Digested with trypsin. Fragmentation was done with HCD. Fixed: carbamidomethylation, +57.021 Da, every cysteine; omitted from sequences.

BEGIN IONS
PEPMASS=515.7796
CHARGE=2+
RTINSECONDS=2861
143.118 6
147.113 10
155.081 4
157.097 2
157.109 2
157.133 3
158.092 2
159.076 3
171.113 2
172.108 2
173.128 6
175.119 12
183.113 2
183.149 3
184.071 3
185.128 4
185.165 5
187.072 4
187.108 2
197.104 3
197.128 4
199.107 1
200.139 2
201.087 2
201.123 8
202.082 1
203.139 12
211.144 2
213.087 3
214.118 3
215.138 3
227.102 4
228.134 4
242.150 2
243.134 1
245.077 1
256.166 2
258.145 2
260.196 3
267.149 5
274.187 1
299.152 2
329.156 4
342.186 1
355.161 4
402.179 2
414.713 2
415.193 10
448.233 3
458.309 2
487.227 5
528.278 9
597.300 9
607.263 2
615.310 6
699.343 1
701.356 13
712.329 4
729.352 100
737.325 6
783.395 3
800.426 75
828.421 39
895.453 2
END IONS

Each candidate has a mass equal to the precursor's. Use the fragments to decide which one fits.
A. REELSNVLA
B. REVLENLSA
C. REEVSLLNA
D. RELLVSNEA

A, that is, REELSNVLA.

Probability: 98%
Peak identities: internal LS-CO at 173.128, internal LS-H2O at 183.113, internal SN-H2O at 184.071, y2-H2O+ at 185.128, internal LS at 201.123, internal SN at 202.082, y2+ at 203.139, internal NV at 214.118, internal EL-CO at 215.138, internal EL at 243.134, b5-H2O++ at 299.152, b7++ at 414.713, b3+ at 415.193, b4+ at 528.278, b5-H2O+ at 597.300, b5+ at 615.310, a6+ at 701.356, b6-NH3+ at 712.329, b6+ at 729.352, a7+ at 800.426, b7+ at 828.421